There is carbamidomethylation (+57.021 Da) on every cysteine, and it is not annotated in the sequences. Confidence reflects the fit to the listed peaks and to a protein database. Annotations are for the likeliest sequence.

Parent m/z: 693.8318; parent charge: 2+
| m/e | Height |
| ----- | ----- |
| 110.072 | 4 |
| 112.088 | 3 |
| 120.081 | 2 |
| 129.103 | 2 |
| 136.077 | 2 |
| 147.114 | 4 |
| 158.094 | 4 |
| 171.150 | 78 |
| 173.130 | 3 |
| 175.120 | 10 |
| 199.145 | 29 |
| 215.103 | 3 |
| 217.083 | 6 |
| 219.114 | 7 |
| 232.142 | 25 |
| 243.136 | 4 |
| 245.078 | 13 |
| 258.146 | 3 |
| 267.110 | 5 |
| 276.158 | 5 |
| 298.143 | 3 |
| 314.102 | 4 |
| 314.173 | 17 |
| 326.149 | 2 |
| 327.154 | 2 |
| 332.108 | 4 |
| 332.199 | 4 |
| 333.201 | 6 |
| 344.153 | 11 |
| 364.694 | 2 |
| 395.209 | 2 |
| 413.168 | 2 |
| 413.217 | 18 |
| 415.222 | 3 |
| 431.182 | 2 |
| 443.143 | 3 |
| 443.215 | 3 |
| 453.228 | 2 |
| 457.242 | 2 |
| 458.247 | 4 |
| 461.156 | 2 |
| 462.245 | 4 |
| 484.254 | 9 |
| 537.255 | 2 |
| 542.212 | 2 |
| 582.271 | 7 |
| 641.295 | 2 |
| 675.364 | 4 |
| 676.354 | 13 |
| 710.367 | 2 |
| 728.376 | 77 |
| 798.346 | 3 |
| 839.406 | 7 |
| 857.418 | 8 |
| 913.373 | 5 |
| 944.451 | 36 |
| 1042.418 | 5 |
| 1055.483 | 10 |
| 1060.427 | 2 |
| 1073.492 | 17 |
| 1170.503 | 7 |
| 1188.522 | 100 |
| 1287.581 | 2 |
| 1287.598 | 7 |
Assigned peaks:
147.114,y1 +K
276.158,y2 +E
413.217,y3 +H
484.254,y4 +A
728.376,y6 +PF
364.694,y6^2
857.418,y7 +E
944.451,y8 +S
1073.492,y9 +E
537.255,y9^2
1188.522,y10 +D
1287.581,y11 +V
199.145,b2 +VV
314.173,b3 +D
443.215,b4 +E
129.103,y1-18
258.146,y2-18
395.209,y3-18
710.367,y6-18
839.406,y7-18
1055.483,y9-18
1170.503,y10-18
171.150,a2
415.222,a4
215.103,int. VD
217.083,int. ES
219.114,int. FA
245.078,int. DE
267.110,int. HE
314.102,int. DES-18
332.108,int. DES
431.182,int. VDES
453.228,int. PFAH
461.156,int. DESE
582.271,int. PFAHE
110.072,immonium H
120.081,immonium F
Top candidate: VVDESEPFAHEK (0.99)
Modifications: none | Molecular formula: C61H91N15O22 | Monoisotopic mass: 1385.6463 Da | Precursor mass error: +2.0 ppm | Backbone bonds with an ion: 10 of 11 | Observed mass: 1385.649 Da | Residues the ladder does not order: P7-F8

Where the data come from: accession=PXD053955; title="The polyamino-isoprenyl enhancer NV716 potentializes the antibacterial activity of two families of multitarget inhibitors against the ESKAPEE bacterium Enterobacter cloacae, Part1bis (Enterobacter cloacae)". The sample is from Enterobacter cloacae. Digestion enzyme: trypsin. The mass spectrometer was Q Exactive Plus. Fragment peaks have been charge-reduced to 1+ wherever their charge could be determined.